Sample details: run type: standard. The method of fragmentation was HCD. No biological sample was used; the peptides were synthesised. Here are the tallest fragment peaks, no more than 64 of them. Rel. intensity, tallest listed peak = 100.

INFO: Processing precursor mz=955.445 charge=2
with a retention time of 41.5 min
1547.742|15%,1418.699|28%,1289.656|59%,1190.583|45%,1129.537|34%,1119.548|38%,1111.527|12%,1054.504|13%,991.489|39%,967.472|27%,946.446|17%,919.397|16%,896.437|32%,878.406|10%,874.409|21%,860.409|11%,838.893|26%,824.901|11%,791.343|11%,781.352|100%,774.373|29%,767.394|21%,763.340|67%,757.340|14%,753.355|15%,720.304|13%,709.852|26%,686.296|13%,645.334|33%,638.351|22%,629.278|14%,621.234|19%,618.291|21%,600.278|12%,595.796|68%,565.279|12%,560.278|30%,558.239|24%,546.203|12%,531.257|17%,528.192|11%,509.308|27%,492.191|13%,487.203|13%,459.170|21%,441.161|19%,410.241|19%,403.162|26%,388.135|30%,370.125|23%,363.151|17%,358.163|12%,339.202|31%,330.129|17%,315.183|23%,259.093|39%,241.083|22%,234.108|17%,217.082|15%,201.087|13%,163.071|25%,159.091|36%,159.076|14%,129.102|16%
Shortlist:
- SEWKSYPIQAVEEEASG (near certain)
PTMs: none
Monoisotopic mass: 1908.8741 Da
Precursor neutral mass: 1908.875 Da
Order not fixed by the main ion series: S1-E2, S16-G17
Ion assignments:
  163.07 y2
  234.11 y3
  363.15 y4
  492.19 y5
  621.23 y6
  720.30 y7
  791.34 y8
  919.40 y9
  1129.54 y11
  217.08 b2
  403.16 b3
  531.26 b4
  618.29 b5
  781.35 b6
  878.41 b7
  991.49 b8
  1119.55 b9
  560.28 b9++
  1190.58 b10
  595.80 b10++
  1289.66 b11
  645.33 b11++
  1418.70 b12
  709.85 b12++
  1547.74 b13
  774.37 b13++
  838.89 b14++
  874.41 b15++
  1111.53 y11-H2O
  600.28 b5-H2O
  763.34 b6-H2O
  753.36 a6
  946.45 prec-H2O++
  159.08 int(AS)
  201.09 int(EA)
  241.08 int(EE-H2O)
  259.09 int(EE)
  315.18 int(WK)
  330.13 int(EEA)
  339.20 int(PIQ)
  358.16 int(VEE)
  370.13 int(EEE-H2O)
  388.14 int(EEE)
  410.24 int(PIQA)
  459.17 int(EEEA)
  487.20 int(VEEE)
  509.31 int(PIQAV)
  565.28 int(WKSY)
  638.35 int(PIQAVE)
  159.09 W immonium